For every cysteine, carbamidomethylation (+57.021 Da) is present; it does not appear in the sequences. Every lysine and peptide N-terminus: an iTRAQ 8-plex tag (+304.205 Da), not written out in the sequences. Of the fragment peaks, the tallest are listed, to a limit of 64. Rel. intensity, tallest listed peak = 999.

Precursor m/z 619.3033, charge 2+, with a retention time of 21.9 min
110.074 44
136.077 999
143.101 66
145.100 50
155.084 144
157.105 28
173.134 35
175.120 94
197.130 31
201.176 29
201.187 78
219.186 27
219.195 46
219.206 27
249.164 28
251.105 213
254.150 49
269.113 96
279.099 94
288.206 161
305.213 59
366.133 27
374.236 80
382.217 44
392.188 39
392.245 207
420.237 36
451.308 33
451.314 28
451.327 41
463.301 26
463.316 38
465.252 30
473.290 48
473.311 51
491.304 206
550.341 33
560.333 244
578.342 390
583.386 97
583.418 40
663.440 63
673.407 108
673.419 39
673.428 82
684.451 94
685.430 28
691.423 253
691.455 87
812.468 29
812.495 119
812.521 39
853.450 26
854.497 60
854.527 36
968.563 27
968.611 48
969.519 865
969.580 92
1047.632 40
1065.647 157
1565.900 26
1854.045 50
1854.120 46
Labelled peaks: y2 (269.113); b1 (392.245); b2 (491.304); b3 (578.342); b4 (691.423); b5 (854.497); b6 (969.519); y2-H2O (251.105); y3-H2O (366.133); b2-H2O (473.311); b3-H2O (560.333); b4-H2O (673.419); a2 (463.316); a3 (550.341); int(YD) (279.099); immonium Y (136.077); tag ion (305.213)
Candidates, best first:
1) SVSLYDYS, 0.95
Modified residues: only the fixed ones
Molecular formula: C49[13C]7H84N11[15N]O19
Intensity explained: 59%
Measured neutral mass: 1236.592 Da
Order taken from the database: Y7-S8

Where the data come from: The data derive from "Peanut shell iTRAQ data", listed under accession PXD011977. Material from Arachis hypogaea was analysed. The sample: run type: fraction series; material: shell; extract: high-pH reversed-phase peptide fraction; itraq channels: mixed treatment conditions. The peptides result from digestion with trypsin. Instrument | TripleTOF 5600.